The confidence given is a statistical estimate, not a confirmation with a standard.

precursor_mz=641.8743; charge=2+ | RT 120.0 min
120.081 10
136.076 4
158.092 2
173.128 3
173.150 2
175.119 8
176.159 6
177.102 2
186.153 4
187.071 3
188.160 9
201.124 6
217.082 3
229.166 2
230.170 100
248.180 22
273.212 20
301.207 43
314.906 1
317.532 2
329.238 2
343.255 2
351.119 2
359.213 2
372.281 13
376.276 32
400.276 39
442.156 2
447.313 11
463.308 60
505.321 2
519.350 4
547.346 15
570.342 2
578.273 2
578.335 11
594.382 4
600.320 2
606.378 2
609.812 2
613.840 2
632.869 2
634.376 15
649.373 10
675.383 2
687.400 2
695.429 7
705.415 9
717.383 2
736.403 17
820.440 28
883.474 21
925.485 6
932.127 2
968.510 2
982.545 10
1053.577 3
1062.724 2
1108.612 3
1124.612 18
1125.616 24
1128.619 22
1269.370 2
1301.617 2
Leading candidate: [TMT6plex]-AVFSADSK[TMT6plex]
Conf.: confident
PTMs: a TMT 6/10/11-plex tag on the N-terminus and a TMT 6/10/11-plex tag on K8 | Formula: C52[13C]8H97N11[15N]2O17 | Calculated monoisotopic mass: 1281.7334 Da | Matched intensity: 69% | Protein match: WD repeat-containing protein 75 (WDR75, Q8IWA0) | Position in protein: 22-29 | Organism: Homo sapiens | Neutral mass: 1281.734 Da
Fragment ions:
* 120.081 = imm. F
* 187.071 = internal AD
* 230.170 = whole tag
* 273.212 = a1
* 301.207 = b1
* 372.281 = a2
* 376.276 = y1
* 400.276 = b2
* 463.308 = y2
* 519.350 = a3
* 547.346 = b3
* 578.335 = y3
* 606.378 = a4
* 632.869 = precursor-H2O^2
* 634.376 = b4
* 649.373 = y4
* 687.400 = b5-H2O
* 705.415 = b5
* 736.403 = y5
* 820.440 = b6
* 883.474 = y6
* 982.545 = y7

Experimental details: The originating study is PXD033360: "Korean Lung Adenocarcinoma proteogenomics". Organism of origin: Homo sapiens. Sample conditions: material: lung tissue; clinical group: never-smoker lung adenocarcinoma without EGFR or ALK alteration; extract: tryptic peptides, high-pH reversed-phase fraction, global proteome; fraction: 8. Digestion was done with trypsin. The peptide ions were fragmented by HCD; the mass spectrometer was Q Exactive.